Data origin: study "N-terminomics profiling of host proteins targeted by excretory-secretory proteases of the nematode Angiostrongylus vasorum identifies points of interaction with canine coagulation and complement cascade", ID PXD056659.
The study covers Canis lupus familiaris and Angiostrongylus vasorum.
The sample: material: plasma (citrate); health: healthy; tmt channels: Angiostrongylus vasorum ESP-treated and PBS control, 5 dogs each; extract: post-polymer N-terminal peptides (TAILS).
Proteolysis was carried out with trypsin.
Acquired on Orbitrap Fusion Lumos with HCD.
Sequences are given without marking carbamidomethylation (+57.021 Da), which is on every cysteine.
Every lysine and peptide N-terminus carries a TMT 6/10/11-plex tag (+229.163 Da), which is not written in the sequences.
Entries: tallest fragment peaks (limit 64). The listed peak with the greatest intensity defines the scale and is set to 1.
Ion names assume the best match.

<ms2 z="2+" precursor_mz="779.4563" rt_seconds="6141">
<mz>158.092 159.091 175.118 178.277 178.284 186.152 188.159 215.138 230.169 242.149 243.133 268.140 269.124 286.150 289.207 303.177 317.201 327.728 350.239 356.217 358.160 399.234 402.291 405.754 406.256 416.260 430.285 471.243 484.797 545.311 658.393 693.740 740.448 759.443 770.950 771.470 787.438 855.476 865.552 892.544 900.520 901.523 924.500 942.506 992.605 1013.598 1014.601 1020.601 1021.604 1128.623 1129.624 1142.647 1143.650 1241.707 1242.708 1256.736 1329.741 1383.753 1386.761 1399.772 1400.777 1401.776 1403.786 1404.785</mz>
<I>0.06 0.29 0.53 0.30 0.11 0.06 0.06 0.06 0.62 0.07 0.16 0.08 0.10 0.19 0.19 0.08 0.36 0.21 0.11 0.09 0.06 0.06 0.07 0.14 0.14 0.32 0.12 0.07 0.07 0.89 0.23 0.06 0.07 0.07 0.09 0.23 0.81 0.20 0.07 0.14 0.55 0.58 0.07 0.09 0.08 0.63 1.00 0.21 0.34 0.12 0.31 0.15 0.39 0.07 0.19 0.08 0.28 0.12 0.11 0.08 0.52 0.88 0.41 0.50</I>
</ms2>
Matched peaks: 175.12 is y1, 303.18 is y2, 416.26 is y3, 771.47 is y6, 1128.62 is y9, 1241.71 is y10, 317.20 is b1, 430.29 is b2, 545.31 is b3, 658.39 is b4, 787.44 is b5, 900.52 is b6, 1013.60 is b7, 1142.65 is b8, 158.09 is y1-17, 286.15 is y2-17, 399.23 is y3-17, 289.21 is a1, 402.29 is a2, 759.44 is a5, 356.22 is int. IEL, 358.16 is int. DIE, 471.24 is int. LDIE, 230.17 is tag ion, 901.52 is b6 M+1
Match: SLDIELLELQR
Match confidence: almost certain, 99%
Theoretical neutral mass: 1556.8977 Da
Matched intensity: 47%
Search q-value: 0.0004
Neutral mass: 1556.898 Da